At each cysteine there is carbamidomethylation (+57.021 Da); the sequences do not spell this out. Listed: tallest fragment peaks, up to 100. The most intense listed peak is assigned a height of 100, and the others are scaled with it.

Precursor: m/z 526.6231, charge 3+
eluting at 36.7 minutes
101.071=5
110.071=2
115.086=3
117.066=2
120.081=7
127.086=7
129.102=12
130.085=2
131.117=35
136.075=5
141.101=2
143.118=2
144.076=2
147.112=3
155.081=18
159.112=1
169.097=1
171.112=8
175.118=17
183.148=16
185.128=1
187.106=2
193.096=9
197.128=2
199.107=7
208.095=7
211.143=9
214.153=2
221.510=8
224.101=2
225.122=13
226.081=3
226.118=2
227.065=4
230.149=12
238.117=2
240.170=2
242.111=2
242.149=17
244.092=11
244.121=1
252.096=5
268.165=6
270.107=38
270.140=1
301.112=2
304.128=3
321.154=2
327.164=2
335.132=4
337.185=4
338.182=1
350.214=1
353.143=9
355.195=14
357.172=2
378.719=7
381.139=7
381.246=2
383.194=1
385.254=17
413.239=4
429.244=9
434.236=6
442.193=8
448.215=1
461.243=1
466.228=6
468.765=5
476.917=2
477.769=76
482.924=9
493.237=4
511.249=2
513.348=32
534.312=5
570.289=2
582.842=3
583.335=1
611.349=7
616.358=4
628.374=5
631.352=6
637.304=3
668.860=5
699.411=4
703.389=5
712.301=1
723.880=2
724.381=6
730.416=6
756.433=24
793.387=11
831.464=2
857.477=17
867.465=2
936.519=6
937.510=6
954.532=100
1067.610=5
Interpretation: IQDGPLPTGADKPLR
Confidence: strong, 90%
Runners-up: none
Modifications: none
Formula: C69H116N20O22
Calculated monoisotopic mass: 1576.8573 Da
Mass error: -6.2 ppm
Bond coverage: 12 of 14
Species: Homo sapiens
Residues whose order the peaks leave open: I1-Q2, P13-L14
Annotation:
| m/z | ion |
|---|---|
| 954.532 | y9 |
| 477.769 | y9++ |
| 270.107 | int(DGP) |
| 513.348 | y4 |
| 756.433 | y7 |
| 155.081 | int(GP) |
| 385.254 | y3 |
| 175.118 | y1 |
| 242.149 | b2 |
| 857.477 | y8 |
| 183.148 | int(PL-CO) |
| 225.122 | b2-NH3 |
| 244.092 | int(QD) |
| 211.143 | int(PL) |
| 429.244 | y8++ |
| 171.112 | int(PT-CO) |
| 442.193 | int(PTGAD) |
| 127.086 | int(GP-CO) |
| 378.719 | y7++ |
| 611.349 | y12++ |
| 199.107 | int(PT) |
| 268.165 | int(GPL) |
| 936.519 | y9-H2O |
| 724.381 | y14-NH3++ |
| 937.510 | y9-NH3 |
| 628.374 | y5 |
| 1067.610 | y10 |
| 468.765 | y9-H2O++ |
| 668.860 | y13++ |
| 101.071 | imm Q |
| 534.312 | y10++ |
| 493.237 | b5-H2O |
| 699.411 | y6 |
| 582.842 | y11++ |
| 723.880 | y14-H2O++ |
| 570.289 | int(PTGADK) |
| 301.112 | int(QDG) |
| 214.153 | a2 |
| 327.164 | int(PTGA) |
| 511.249 | b5 |
| 357.172 | b3 |
| 383.194 | int(DGPL) |

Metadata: Sample from Homo sapiens. Conditions of this sample: material: liver tissue; method: LC-MS/MS, Q Exactive HF. Fragmentation | HCD.